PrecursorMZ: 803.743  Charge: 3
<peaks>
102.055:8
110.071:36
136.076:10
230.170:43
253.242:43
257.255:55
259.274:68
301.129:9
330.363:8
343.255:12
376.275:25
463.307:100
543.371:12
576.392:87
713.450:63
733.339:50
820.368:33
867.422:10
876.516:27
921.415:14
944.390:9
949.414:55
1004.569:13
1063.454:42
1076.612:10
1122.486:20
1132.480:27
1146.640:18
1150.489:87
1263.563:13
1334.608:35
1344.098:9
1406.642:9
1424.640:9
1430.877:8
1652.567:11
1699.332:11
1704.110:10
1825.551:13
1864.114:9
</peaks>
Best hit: (+229.16)-IDC(+57.02)DSENSIAAQYHISK(+229.16)
Conf.: confident, 99%
PTMs: a TMT 6/10/11-plex tag on the N-terminus, carbamidomethylation on C3 and a TMT 6/10/11-plex tag on K17
Monoisotopic mass: 2408.2048 Da
Matched intensity: 73%
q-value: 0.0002
Organism: Mytilus galloprovincialis
Residues the ladder does not order: D2-D4
Peak assignments:
<peaks>
102.055:8 <immonium E>
110.071:36 <immonium H>
136.076:10 <immonium Y>
230.170:43 <whole tag>
253.242:43 <unknown>
257.255:55 <unknown>
259.274:68 <unknown>
301.129:9 <int. YH>
330.363:8 <unknown>
343.255:12 <b1+>
376.275:25 <y1+>
463.307:100 <y2+>
543.371:12 <unknown>
576.392:87 <y3+>
713.450:63 <y4+>
733.339:50 <b4+>
820.368:33 <b5+>
867.422:10 <unknown>
876.516:27 <y5+>
921.415:14 <a6+>
944.390:9 <unknown>
949.414:55 <b6+>
1004.569:13 <y6+>
1063.454:42 <b7+>
1076.612:10 <unknown>
1122.486:20 <a8+>
1132.480:27 <b8-H2O+>
1146.640:18 <y8+>
1150.489:87 <b8+>
1263.563:13 <b9+>
1334.608:35 <b10+>
1344.098:9 <unknown>
1406.642:9 <unknown>
1424.640:9 <unknown>
1430.877:8 <unknown>
1652.567:11 <unknown>
1699.332:11 <unknown>
1704.110:10 <unknown>
1825.551:13 <unknown>
1864.114:9 <unknown>
</peaks>

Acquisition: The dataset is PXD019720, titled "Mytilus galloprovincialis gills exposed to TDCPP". Source organism: Mytilus galloprovincialis. Recorded for this sample: run type: fraction series; material: gills; mixed conditions: control, solvent control (acetone) and TDCPP 10 µg/L at 7 and 28 days; extract: high pH reversed-phase peptide fraction; fraction: fraction 7. Protein digestion was performed with trypsin. Source instrument: LTQ Orbitrap Elite.